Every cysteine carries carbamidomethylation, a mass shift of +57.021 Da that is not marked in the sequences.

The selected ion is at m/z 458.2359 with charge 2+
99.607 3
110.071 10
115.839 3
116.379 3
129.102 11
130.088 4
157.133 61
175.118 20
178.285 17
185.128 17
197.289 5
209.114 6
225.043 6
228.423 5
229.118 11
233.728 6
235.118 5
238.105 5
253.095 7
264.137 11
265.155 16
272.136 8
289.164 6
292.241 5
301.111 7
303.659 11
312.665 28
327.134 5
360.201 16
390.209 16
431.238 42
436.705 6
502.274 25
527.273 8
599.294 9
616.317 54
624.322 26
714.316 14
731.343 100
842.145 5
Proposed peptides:
1) ALDNAAANR | firm
Modified residues: none
Elemental formula: C36H62N14O14
Calculated mass: 914.4570 Da
Explained intensity: 61%
Peptide ends: one end was not made by the enzyme
Residues the ladder does not order: A1-L2
Peak identities:
99.607 3 n/a
110.071 10 n/a
115.839 3 n/a
116.379 3 n/a
129.102 11 n/a
130.088 4 n/a
157.133 61 a(2)
175.118 20 y(1)
178.285 17 n/a
185.128 17 b(2)
197.289 5 n/a
209.114 6 n/a
225.043 6 n/a
228.423 5 n/a
229.118 11 internal LD
233.728 6 n/a
235.118 5 n/a
238.105 5 n/a
253.095 7 n/a
264.137 11 n/a
265.155 16 n/a
272.136 8 y(2)-NH3
289.164 6 y(2)
292.241 5 n/a
301.111 7 n/a
303.659 11 n/a
312.665 28 n/a
327.134 5 n/a
360.201 16 y(3)
390.209 16 n/a
431.238 42 y(4)
436.705 6 n/a
502.274 25 y(5)
527.273 8 n/a
599.294 9 y(6)-NH3
616.317 54 y(6)
624.322 26 n/a
714.316 14 y(7)-NH3
731.343 100 y(7)
842.145 5 n/a

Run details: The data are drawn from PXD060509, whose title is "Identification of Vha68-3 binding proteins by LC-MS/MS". The sample under study is from Drosophila melanogaster. Conditions of this sample: strain: S2 cell line; material: cells; extract: anti-HA immunoprecipitate, in-gel digest. The proteins had been digested by trypsin. MS used: Orbitrap Fusion Lumos. The software merged each recognised isotope cluster into one peak at charge 1.